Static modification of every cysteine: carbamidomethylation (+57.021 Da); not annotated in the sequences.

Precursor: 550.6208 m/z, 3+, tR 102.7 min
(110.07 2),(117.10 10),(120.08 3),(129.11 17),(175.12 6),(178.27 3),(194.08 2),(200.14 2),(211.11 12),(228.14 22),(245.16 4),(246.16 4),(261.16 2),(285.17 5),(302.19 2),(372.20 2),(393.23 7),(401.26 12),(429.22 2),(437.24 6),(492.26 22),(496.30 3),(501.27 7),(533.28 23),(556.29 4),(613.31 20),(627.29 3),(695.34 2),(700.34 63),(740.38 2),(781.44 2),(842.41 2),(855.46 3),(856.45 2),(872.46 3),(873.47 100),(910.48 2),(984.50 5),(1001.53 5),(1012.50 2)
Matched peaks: 175.12 -> y1 | 496.30 -> y4 | 781.44 -> y7 | 910.48 -> y8 | 627.29 -> b5 | 740.38 -> b6 | 110.07 -> imm(H) | 120.08 -> imm(F)
What it could be:
#1 HQDVFLEDGIAHLR: moderate, 75%

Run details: Derived from Rhizobium etli CFN 42. Cells lysed in urea/CHAPS, reduced, alkylated with IAA, ethanol-precipitated, lysines chemically acetylated, trypsin-digested, SDC removed; nano-LC-MS/MS on Orbitrap, MaxQuant label-free identification. Sample conditions: strain: CFN42; material: bacteroids from root nodules; setting: symbiosis with Phaseolus vulgaris; time: 18 days post-inoculation. The protein sample was treated with trypsin for digestion. Acquisition: HCD on LTQ.